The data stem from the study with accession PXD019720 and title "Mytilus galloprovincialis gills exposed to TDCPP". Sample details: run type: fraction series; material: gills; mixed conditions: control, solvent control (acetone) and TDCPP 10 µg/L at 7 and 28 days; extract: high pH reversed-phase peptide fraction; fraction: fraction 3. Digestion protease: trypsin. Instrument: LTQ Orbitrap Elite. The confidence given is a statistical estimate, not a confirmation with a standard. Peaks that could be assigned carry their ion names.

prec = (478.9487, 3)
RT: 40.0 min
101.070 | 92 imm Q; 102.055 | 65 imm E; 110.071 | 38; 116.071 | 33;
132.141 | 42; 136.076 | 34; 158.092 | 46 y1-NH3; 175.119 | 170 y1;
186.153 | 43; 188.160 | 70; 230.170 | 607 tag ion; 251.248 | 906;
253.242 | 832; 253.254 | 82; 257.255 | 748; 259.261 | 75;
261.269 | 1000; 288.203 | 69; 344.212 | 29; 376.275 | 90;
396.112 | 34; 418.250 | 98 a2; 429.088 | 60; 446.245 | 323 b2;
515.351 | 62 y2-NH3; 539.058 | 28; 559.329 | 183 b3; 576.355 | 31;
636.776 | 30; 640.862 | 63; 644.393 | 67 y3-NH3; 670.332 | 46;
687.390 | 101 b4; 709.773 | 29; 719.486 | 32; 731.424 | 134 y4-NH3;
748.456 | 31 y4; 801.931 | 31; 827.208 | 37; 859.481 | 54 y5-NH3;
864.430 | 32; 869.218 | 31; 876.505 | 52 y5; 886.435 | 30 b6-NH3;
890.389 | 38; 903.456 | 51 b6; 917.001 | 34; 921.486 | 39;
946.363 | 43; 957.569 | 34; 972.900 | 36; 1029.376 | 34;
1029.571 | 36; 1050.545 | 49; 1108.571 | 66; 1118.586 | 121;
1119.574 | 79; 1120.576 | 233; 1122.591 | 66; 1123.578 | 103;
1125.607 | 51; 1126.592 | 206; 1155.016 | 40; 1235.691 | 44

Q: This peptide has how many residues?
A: Number of residues: 8.

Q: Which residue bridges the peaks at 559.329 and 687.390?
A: The observed gap, 128.061, agrees with the residue mass of glutamine (Q), 128.059.

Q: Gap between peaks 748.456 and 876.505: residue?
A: The gap comes to 128.049. The residue that fits is glutamine (Q), residue mass 128.059.

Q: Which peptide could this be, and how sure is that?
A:
1) (+229.16)-SELQSEK(+229.16)R (prob. 0.99)

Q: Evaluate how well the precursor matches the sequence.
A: m/z calculated: 478.9487. Resulting error: -0.1 ppm.

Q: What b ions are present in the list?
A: b2, b3, b4 and b6.